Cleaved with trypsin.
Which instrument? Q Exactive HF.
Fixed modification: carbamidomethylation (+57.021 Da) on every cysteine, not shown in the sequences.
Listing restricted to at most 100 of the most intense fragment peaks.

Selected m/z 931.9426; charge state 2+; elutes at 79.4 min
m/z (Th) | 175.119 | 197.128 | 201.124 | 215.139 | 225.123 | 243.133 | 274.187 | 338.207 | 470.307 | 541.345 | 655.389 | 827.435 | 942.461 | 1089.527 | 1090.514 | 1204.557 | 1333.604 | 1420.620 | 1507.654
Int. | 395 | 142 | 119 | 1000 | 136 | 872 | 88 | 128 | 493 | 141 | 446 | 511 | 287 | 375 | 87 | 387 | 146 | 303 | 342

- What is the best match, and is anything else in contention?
  ELLSSQ[Deamidated]DFDGDNAPVVR [confident, 99%]

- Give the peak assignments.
  175.12 (y1), 274.19 (y2), 470.31 (y4), 541.35 (y5), 655.39 (y6), 827.44 (y8), 942.46 (y9), 1089.53 (y10), 1204.56 (y11), 1333.60 (y12), 1420.62 (y13), 1507.65 (y14), 243.13 (b2), 225.12 (b2-H2O), 338.21 (b3-H2O), 215.14 (a2), 197.13 (internal-PV), 201.12 (internal-LS)

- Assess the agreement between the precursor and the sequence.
  Calculation gives m/z 931.9420, hence an error of +0.7 ppm.